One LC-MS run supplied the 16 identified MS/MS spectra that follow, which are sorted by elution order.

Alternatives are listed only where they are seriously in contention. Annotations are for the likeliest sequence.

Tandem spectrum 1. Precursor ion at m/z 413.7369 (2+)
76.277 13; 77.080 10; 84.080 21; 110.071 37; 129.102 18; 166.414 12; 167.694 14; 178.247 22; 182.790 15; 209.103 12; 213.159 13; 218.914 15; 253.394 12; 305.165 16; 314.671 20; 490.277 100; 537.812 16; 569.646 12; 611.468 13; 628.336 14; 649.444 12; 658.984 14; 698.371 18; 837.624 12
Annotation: 490.28 = y4, 698.37 = y6, 305.17 = y2-NH3, 84.08 = imm(K-NH3), 110.07 = imm(H)
Peptide call: KAHPAFR
Probability: 0.90
Modifications: none; Calculated monoisotopic mass: 825.4610 Da; Precursor error: -2.1 ppm; Bond coverage: 2 of 6; Stretches of unproven order: A2-H3, P4-R7

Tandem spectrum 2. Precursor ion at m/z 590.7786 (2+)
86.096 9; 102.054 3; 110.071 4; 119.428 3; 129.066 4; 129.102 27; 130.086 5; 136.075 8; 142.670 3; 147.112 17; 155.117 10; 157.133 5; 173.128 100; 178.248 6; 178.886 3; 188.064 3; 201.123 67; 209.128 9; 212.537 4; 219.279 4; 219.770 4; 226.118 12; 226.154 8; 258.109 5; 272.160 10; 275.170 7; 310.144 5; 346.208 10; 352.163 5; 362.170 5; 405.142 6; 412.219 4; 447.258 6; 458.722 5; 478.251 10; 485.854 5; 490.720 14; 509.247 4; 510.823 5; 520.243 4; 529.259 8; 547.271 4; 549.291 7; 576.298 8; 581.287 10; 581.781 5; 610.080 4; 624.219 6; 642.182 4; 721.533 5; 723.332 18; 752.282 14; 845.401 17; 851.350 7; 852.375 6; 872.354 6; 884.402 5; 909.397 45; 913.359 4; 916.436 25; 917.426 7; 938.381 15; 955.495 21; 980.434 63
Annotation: 147.11 = y1, 275.17 = y2, 346.21 = y3, 447.26 = y4, 576.30 = y5, 723.33 = y6, 362.17 = y6^2+, 852.38 = y7, 909.40 = y8, 980.43 = y9, 490.72 = y9^2+, 201.12 = b2, 272.16 = b3, 129.10 = y1-H2O, 130.09 = y1-NH3, 845.40 = y8-CH4SO, 916.44 = y9-CH4SO, 458.72 = y9-CH4SO^2+, 173.13 = a2, 129.07 = AG internal, 258.11 = AGE internal, 405.14 = AGEM[Oxidation] internal, 86.10 = imm(L/I), 102.05 = imm(E)
Peptide call: SLAGEM[Oxidation]ETAQK
Probability: 0.99
Modifications: oxidation on M6; Calculated monoisotopic mass: 1179.5442 Da; Precursor error: -1.3 ppm; Bond coverage: 9 of 10; Stretches of unproven order: S1-L2

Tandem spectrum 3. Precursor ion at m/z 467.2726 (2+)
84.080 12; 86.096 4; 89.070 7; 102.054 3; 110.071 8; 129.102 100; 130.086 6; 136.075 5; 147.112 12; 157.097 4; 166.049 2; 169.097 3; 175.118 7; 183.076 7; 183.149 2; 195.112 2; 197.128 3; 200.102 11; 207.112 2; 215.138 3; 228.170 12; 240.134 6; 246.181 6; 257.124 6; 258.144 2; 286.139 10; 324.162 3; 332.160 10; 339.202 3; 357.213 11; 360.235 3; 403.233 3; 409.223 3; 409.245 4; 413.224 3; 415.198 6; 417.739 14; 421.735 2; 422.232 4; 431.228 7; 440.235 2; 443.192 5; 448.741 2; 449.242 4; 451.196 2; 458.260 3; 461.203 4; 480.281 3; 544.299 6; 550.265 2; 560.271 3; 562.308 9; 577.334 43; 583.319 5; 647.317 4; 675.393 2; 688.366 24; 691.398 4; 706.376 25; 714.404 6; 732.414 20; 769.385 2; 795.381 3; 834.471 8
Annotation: 147.11 = y1, 246.18 = y2, 409.25 = y3, 480.28 = y4, 577.33 = y5, 706.38 = y6, 834.47 = y7, 417.74 = y7^2+, 228.17 = b2, 357.21 = b3, 688.37 = b6, 129.10 = y1-H2O, 130.09 = y1-NH3, 409.22 = y7-NH3^2+, 339.20 = b3-H2O, 332.16 = PAY internal, 431.23 = PAYV internal, 461.20 = EPAY internal, 84.08 = imm(K-NH3), 102.05 = imm(E), 136.08 = imm(Y)
Peptide call: VKEPAYVK
Probability: 0.99
Modifications: none; Calculated monoisotopic mass: 932.5331 Da; Precursor error: -2.6 ppm; Bond coverage: 7 of 7; Protein's organism: Prevotella intermedia; Stretches of unproven order: none
Looks chimeric with: VGEPVEM[Oxidation]R [z=2] - 157.10 = b2, 175.12 = y1, 286.14 = b3, 451.20 = y3, 550.27 = y4, 647.32 = y5

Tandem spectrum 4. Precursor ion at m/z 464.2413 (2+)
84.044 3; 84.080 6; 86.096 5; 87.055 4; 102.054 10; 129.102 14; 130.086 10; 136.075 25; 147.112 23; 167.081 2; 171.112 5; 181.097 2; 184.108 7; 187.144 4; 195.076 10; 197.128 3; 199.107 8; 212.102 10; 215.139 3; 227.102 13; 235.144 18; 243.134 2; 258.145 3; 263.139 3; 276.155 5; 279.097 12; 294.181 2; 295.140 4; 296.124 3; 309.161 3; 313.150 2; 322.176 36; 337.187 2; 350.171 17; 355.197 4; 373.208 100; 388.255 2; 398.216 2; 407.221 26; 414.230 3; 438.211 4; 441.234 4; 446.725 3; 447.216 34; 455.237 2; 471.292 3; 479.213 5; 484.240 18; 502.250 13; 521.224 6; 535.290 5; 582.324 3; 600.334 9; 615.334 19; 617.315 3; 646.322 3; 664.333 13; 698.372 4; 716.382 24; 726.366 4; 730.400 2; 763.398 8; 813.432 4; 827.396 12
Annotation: 147.11 = y1, 276.16 = y2, 373.21 = y3, 502.25 = y4, 615.33 = y5, 716.38 = y6, 813.43 = y7, 407.22 = y7^2+, 212.10 = b2, 313.15 = b3, 129.10 = y1-H2O, 130.09 = y1-NH3, 258.15 = y2-H2O, 355.20 = y3-H2O, 484.24 = y4-H2O, 698.37 = y6-H2O, 398.22 = y7-H2O^2+, 195.08 = b2-NH3, 295.14 = b3-H2O, 296.12 = b3-NH3, 87.06 = a1, 184.11 = a2, 455.24 = precursor-H2O^2+, 171.11 = PT-CO internal, 181.10 = PT-H2O internal, 187.14 = TL-CO internal, 197.13 = TL-H2O internal, 199.11 = PT internal, 215.14 = TL internal, 227.10 = EP internal, 243.13 = LE internal, 441.23 = PTLE internal, 84.04 = imm(E-H2O), 84.08 = imm(K-NH3), 86.10 = imm(L/I), 102.05 = imm(E)
Peptide call: NPTLEPEK
Probability: 0.99
Modifications: none; Calculated monoisotopic mass: 926.4709 Da; Precursor error: -3.1 ppm; Bond coverage: 7 of 7; Stretches of unproven order: none
Looks chimeric with: VYEM[Oxidation]QLK [z=2] - 263.14 = b2, 388.26 = y3, 535.29 = y4, 664.33 = y5, 827.40 = y6

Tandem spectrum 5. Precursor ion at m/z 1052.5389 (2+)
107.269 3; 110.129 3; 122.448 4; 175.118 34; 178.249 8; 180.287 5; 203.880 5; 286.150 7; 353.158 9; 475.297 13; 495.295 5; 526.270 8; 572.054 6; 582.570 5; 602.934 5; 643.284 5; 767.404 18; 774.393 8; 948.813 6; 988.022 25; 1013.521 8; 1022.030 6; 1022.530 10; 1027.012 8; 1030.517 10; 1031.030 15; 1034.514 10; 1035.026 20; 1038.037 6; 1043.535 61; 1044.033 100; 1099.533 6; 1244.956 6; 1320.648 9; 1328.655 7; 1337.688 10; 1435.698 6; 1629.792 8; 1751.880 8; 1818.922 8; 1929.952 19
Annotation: 175.12 = y1, 475.30 = y4, 767.40 = y6, 1320.65 = y11, 774.39 = y13^2+, 1818.92 = y16, 988.02 = y17^2+, 286.15 = b2, 1337.69 = b12, 1629.79 = b14, 1929.95 = b17, 1043.54 = precursor-H2O^2+, 1044.03 = precursor-NH3^2+
Peptide call: ERGITINSSHIEYETAKR
Probability: 0.90
Modifications: none; Calculated monoisotopic mass: 2103.0709 Da; Precursor error: -3.6 ppm; Bond coverage: 7 of 17; Protein's organism: Prevotella intermedia; Stretches of unproven order: G3-T5, I6-N7, S8-E12, Y13-E14, T15-K17

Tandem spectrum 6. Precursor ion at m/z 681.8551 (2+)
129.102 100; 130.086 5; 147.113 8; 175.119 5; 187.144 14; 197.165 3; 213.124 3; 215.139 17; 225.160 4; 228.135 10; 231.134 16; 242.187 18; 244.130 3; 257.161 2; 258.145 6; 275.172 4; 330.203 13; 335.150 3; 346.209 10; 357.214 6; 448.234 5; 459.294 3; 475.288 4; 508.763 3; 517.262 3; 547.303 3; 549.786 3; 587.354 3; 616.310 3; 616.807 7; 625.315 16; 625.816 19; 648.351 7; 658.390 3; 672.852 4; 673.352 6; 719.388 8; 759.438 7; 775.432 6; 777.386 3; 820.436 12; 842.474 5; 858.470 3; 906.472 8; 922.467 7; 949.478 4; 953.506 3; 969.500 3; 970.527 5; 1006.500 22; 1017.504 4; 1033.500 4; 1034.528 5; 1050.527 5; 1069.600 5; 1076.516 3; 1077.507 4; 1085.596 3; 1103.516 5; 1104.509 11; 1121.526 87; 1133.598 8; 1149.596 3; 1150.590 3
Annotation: 175.12 = y1, 335.15 = y2, 448.23 = y3, 547.30 = y4, 648.35 = y5, 719.39 = y6, 820.44 = y7, 949.48 = y8, 1006.50 = y9, 1121.53 = y10, 625.32 = y11^2+, 242.19 = b2, 357.21 = b3, 1103.52 = y10-H2O, 1104.51 = y10-NH3, 616.31 = y11-H2O^2+, 616.81 = y11-NH3^2+, 225.16 = b2-NH3, 672.85 = precursor-H2O^2+, 625.82 = y11^2+ isotope, 673.35 = precursor-H2O^2+ isotope
Peptide call: LKDGETATVLC[Carbamidomethyl]R
Probability: 0.99
Modifications: carbamidomethylation on C11; Calculated monoisotopic mass: 1361.6973 Da; Precursor error: -1.2 ppm; Bond coverage: 11 of 11; Stretches of unproven order: none

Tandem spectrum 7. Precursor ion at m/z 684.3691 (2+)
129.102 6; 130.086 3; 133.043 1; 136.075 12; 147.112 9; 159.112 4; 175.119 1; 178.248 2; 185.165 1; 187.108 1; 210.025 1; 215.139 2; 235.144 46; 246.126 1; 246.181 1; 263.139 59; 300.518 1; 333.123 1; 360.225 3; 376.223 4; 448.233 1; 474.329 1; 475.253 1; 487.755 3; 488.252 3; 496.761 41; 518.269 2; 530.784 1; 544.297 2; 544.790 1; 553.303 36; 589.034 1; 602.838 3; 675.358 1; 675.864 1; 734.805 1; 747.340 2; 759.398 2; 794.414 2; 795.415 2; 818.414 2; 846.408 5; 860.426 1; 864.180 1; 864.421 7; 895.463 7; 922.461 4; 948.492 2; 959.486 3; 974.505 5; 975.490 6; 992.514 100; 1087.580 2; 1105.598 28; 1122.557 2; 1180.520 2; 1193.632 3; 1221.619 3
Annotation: 147.11 = y1, 246.18 = y2, 360.23 = y3, 475.25 = y4, 794.41 = y6, 895.46 = y7, 448.23 = y7^2+, 992.51 = y8, 496.76 = y8^2+, 1105.60 = y9, 553.30 = y9^2+, 602.84 = y10^2+, 263.14 = b2, 376.22 = b3, 1122.56 = b9, 1221.62 = b10, 129.10 = y1-H2O, 130.09 = y1-NH3, 974.51 = y8-H2O, 975.49 = y8-NH3, 487.76 = y8-H2O^2+, 488.25 = y8-NH3^2+, 1087.58 = y9-H2O, 544.30 = y9-H2O^2+, 544.79 = y9-NH3^2+, 235.14 = a2, 1193.63 = a10, 675.36 = precursor-H2O^2+, 518.27 = PTYR internal, 747.34 = PTYRDN internal, 136.08 = imm(Y), 675.86 = precursor-H2O^2+ isotope, 795.42 = y6 isotope
Peptide call: YVLPTYRDNVK
Probability: 0.99
Modifications: none; Calculated monoisotopic mass: 1366.7245 Da; Precursor error: -0.6 ppm; Bond coverage: 9 of 10; Stretches of unproven order: Y6-R7

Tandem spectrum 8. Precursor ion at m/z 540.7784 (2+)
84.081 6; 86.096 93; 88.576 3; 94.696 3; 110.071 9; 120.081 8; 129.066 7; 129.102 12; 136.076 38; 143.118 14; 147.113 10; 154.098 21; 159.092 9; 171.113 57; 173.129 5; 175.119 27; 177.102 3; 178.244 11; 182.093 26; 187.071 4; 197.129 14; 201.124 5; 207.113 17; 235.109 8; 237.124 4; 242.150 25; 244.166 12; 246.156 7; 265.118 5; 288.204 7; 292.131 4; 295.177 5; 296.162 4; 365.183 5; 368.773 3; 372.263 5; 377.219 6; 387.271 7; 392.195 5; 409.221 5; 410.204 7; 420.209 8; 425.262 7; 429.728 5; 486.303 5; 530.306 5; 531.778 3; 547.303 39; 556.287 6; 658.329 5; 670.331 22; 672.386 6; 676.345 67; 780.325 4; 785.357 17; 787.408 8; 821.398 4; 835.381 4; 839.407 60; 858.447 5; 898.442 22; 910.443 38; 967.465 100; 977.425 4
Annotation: 175.12 = y1, 288.20 = y2, 387.27 = y3, 547.30 = y4, 676.35 = y5, 839.41 = y6, 420.21 = y6^2+, 910.44 = y7, 967.47 = y8, 171.11 = b2, 242.15 = b3, 658.33 = y5-H2O, 821.40 = y6-H2O, 143.12 = a2, 531.78 = precursor-H2O^2+, 129.07 = GA internal, 207.11 = AY-CO internal, 235.11 = AY internal, 292.13 = GAY internal, 86.10 = imm(L/I), 136.08 = imm(Y)
Peptide call: LGAYEC[Carbamidomethyl]VIR
Probability: 0.99
Modifications: carbamidomethylation on C6; Calculated monoisotopic mass: 1079.5434 Da; Precursor error: -1.0 ppm; Bond coverage: 8 of 8; Protein's organism: Prevotella intermedia; Stretches of unproven order: none

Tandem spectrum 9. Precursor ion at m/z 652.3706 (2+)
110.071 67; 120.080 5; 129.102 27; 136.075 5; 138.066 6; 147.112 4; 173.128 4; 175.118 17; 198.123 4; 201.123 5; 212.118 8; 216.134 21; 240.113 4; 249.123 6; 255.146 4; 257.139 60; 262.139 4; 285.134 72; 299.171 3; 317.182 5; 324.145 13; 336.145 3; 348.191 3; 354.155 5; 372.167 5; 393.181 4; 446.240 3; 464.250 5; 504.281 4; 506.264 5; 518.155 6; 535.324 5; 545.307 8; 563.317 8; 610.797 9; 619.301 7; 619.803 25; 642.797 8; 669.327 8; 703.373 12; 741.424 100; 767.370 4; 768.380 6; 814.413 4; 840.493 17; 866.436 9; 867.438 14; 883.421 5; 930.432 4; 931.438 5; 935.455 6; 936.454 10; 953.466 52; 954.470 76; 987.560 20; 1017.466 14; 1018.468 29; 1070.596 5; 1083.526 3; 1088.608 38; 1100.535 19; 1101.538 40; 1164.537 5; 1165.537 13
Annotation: 175.12 = y1, 741.42 = y7, 840.49 = y8, 987.56 = y9, 1088.61 = y10, 216.13 = b2, 317.18 = b3, 464.25 = b4, 563.32 = b5, 1070.60 = y10-H2O, 198.12 = b2-H2O, 299.17 = b3-H2O, 446.24 = b4-H2O, 545.31 = b5-H2O, 535.32 = a5, 348.19 = TFV internal, 120.08 = imm(F)
Peptide call: SKTFVPAIAVDR
Probability: 0.90
Modifications: none; Calculated monoisotopic mass: 1302.7296 Da; Precursor error: -2.3 ppm; Bond coverage: 5 of 11; Stretches of unproven order: S1-K2, P6-D11
Looks chimeric with: EGSM[Oxidation]DVYLMDK [z=2] - 147.11 = y1, 262.14 = y2, 393.18 = y3, 506.26 = y4, 669.33 = y5, 883.42 = y7

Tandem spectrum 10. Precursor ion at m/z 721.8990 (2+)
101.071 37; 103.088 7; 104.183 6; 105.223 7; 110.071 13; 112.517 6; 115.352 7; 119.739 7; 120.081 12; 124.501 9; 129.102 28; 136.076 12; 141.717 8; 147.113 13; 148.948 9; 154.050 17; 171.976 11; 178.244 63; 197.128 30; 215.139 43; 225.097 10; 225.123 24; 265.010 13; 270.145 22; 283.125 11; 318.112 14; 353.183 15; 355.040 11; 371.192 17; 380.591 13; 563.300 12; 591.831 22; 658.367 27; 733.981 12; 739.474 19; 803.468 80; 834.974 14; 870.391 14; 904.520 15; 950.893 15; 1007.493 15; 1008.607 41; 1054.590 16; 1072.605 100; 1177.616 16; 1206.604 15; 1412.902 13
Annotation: 147.11 = y1, 803.47 = y7, 904.52 = y8, 1072.61 = y10, 371.19 = b3, 129.10 = y1-H2O, 739.47 = y7-CH4SO, 1008.61 = y10-CH4SO, 1054.59 = y10-H2O, 591.83 = y11-H2O^2+, 225.12 = b2-H2O, 353.18 = b3-H2O, 1177.62 = b11-H2O, 215.14 = a2, 270.15 = PAT internal, 101.07 = imm(Q)
Peptide call: EIQPATPIVM[Oxidation]VTK
Probability: 0.90
Modifications: oxidation on M10; Calculated monoisotopic mass: 1441.7851 Da; Precursor error: -1.1 ppm; Bond coverage: 4 of 12; Stretches of unproven order: E1-Q3, P4-A5, P7-T12

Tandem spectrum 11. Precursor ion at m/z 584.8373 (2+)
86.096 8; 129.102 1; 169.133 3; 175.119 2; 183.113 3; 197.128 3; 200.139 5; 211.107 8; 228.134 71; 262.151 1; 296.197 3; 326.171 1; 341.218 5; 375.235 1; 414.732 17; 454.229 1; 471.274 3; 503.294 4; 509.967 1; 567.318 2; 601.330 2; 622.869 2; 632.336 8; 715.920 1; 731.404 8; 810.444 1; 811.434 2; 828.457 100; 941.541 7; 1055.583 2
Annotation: 175.12 = y1, 262.15 = y2, 375.24 = y3, 503.29 = y4, 632.34 = y5, 731.40 = y6, 828.46 = y7, 414.73 = y7^2+, 941.54 = y8, 471.27 = y8^2+, 1055.58 = y9, 228.13 = b2, 341.22 = b3, 810.44 = y7-H2O, 811.43 = y7-NH3, 211.11 = b2-NH3, 200.14 = a2, 169.13 = PV-CO internal, 197.13 = PV internal, 326.17 = PVE internal, 454.23 = PVEQ internal, 86.10 = imm(L/I)
Peptide call: LNIPVEQLSR
Probability: 0.99
Modifications: none; Calculated monoisotopic mass: 1167.6612 Da; Precursor error: -1.0 ppm; Bond coverage: 9 of 9; Stretches of unproven order: none

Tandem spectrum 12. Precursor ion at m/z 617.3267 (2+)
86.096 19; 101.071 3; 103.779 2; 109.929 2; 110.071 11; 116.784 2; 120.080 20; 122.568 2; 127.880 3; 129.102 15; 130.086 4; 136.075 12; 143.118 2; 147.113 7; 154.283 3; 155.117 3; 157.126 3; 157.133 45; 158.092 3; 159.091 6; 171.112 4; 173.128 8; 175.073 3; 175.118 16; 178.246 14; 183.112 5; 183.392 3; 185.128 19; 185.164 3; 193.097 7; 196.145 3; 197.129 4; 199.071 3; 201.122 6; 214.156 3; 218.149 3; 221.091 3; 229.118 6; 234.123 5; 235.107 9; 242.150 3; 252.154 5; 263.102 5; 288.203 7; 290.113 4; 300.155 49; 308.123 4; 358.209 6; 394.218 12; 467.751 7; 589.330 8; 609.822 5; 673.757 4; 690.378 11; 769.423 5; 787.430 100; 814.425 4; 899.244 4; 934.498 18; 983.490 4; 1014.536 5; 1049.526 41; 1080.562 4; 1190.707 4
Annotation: 175.12 = y1, 288.20 = y2, 589.33 = y5, 690.38 = y6, 787.43 = y7, 394.22 = y7^2+, 934.50 = y8, 467.75 = y8^2+, 1049.53 = y9, 185.13 = b2, 300.16 = b3, 158.09 = y1-NH3, 769.42 = y7-H2O, 157.13 = a2, 201.12 = ID-CO internal, 229.12 = ID internal, 235.11 = DF-CO internal, 263.10 = DF internal, 86.10 = imm(L/I), 120.08 = imm(F)
Peptide call: AIDFPTATELR
Probability: 0.99
Modifications: none; Calculated monoisotopic mass: 1232.6401 Da; Precursor error: -1.0 ppm; Bond coverage: 7 of 10; Protein's organism: Prevotella intermedia; Stretches of unproven order: A1-I2, A7-E9

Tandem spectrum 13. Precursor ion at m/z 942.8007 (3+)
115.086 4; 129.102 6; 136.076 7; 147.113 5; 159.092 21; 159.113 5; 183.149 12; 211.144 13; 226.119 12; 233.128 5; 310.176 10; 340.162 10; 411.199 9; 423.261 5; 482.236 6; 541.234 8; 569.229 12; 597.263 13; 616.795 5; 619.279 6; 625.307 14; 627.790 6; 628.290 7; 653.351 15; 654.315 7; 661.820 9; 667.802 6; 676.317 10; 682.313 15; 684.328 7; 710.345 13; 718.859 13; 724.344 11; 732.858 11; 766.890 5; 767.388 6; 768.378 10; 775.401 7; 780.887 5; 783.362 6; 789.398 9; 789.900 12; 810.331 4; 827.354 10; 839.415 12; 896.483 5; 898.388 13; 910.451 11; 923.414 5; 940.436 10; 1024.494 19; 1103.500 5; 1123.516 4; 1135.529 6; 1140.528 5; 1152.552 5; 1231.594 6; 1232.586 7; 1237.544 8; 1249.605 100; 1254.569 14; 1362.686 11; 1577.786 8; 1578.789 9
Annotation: 147.11 = y1, 310.18 = y2, 423.26 = y3, 653.35 = y5, 768.38 = y6, 839.42 = y7, 910.45 = y8, 1024.49 = y9, 1152.55 = y10, 1249.61 = y11, 625.31 = y11^2+, 1362.69 = y12, 569.23 = b5, 682.31 = b6, 783.36 = b7, 898.39 = b8, 1140.53 = b10, 1254.57 = b11, 627.79 = b11^2+, 676.32 = b12^2+, 732.86 = b13^2+, 1577.79 = b14, 789.40 = b14^2+, 129.10 = y1-H2O, 1135.53 = y10-NH3, 1231.59 = y11-H2O, 1232.59 = y11-NH3, 616.80 = y11-NH3^2+, 1237.54 = b11-NH3, 619.28 = b11-NH3^2+, 667.80 = b12-NH3^2+, 724.34 = b13-NH3^2+, 780.89 = b14-NH3^2+, 541.23 = a5, 654.32 = a6, 183.15 = PL-CO internal, 211.14 = PL internal, 226.12 = PQ internal, 340.16 = PQN internal, 411.20 = PQNA internal, 482.24 = PQNAA internal, 597.26 = PQNAAD internal, 136.08 = imm(Y), 159.09 = imm(W), 628.29 = b11^2+ isotope, 789.90 = b14^2+ isotope, 1578.79 = b14 isotope
Peptide call: GMWGHLTDKNNPLLPQNAADTELYK
Probability: 0.99
Modifications: none; Calculated monoisotopic mass: 2825.3807 Da; Precursor error: -0.1 ppm; Bond coverage: 18 of 24; Stretches of unproven order: G1-H5, K9-N10, T21-E22

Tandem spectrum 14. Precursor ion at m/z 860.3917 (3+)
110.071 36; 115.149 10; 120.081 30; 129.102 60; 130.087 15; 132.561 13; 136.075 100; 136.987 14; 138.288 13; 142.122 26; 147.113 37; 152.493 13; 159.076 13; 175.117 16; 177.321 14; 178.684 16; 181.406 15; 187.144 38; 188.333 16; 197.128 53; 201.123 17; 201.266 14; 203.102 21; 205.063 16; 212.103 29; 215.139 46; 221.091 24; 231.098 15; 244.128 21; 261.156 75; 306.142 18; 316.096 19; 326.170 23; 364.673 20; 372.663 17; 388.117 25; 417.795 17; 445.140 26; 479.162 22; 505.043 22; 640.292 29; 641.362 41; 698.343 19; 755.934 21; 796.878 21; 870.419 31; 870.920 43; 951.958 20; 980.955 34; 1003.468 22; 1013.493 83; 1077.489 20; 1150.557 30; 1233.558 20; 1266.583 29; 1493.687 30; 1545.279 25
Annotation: 147.11 = y1, 261.16 = y2, 640.29 = y5, 1013.49 = y8, 1150.56 = y9, 1493.69 = y12, 796.88 = y13^2+, 870.42 = y14^2+, 951.96 = y15^2+, 215.14 = b2, 129.10 = y1-H2O, 130.09 = y1-NH3, 244.13 = y2-NH3, 197.13 = b2-H2O, 326.17 = b3-H2O, 187.14 = a2, 203.10 = TE-CO internal, 205.06 = M[Oxidation]G internal, 221.09 = GY internal, 231.10 = TE internal, 110.07 = imm(H), 120.08 = imm(F), 136.08 = imm(Y), 870.92 = y14^2+ isotope
Peptide call: LTEEM[Oxidation]GYFVDLDHPYITYDNK
Probability: 0.99
Modifications: oxidation on M5; Calculated monoisotopic mass: 2578.1574 Da; Precursor error: -1.6 ppm; Bond coverage: 10 of 20; Protein's organism: Prevotella intermedia; Stretches of unproven order: L1-T2, E3-G6, D10-D12, P14-I16, T17-D19

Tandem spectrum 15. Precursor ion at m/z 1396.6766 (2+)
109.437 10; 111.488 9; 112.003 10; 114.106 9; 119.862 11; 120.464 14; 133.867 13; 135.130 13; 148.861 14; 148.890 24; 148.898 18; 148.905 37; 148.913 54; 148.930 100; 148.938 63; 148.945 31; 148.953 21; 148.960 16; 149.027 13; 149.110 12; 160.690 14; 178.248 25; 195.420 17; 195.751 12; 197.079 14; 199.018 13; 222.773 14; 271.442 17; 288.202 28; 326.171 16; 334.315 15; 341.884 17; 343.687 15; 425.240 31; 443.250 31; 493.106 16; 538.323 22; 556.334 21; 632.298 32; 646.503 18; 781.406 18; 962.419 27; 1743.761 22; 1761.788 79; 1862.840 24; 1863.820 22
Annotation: 288.20 = y2, 632.30 = y6, 962.42 = y9, 1761.79 = y16, 1862.84 = y17, 443.25 = b4, 556.33 = b5, 326.17 = b3-H2O, 425.24 = b4-H2O, 538.32 = b5-H2O
Peptide call: ELTVLSSSLTPPFTIEDNTDGGDDLR
Probability: 0.90
Modifications: none; Calculated monoisotopic mass: 2791.3400 Da; Precursor error: -0.5 ppm; Bond coverage: 7 of 25; Protein's organism: Prevotella intermedia; Stretches of unproven order: E1-V4, S6-L9, P11-D17, N18-D20, G21-D24, L25-R26

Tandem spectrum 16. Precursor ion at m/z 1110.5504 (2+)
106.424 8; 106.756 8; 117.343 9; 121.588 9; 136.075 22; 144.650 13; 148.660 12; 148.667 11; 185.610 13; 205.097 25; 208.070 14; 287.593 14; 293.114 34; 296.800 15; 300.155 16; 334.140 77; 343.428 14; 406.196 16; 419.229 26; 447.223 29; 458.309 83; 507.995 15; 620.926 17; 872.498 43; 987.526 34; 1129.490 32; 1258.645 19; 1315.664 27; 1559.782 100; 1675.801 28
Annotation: 458.31 = y4, 872.50 = y7, 987.53 = y8, 1258.65 = y11, 1315.66 = y12, 1559.78 = y14, 205.10 = b2, 334.14 = b3, 447.22 = b4, 419.23 = a4, 300.16 = GEL internal
Peptide call: FGELVDPFGGVDDLWDGIIR
Probability: 0.90
Modifications: none; Calculated monoisotopic mass: 2219.0899 Da; Precursor error: -1.6 ppm; Bond coverage: 9 of 19; Stretches of unproven order: F1-G2, V5-D6, P7-F8, G10-D12, L14-D16, G17-R20

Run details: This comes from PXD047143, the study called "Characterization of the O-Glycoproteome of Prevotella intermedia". Source species: Prevotella intermedia ATCC 25611 = DSM 20706. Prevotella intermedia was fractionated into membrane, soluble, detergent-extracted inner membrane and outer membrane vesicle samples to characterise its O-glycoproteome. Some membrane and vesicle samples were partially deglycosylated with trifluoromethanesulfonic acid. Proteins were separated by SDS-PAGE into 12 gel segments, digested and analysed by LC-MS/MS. Sample conditions: strain: ATCC 25611. Enzyme used for proteolysis: trypsin. Spectra from Orbitrap Fusion Lumos.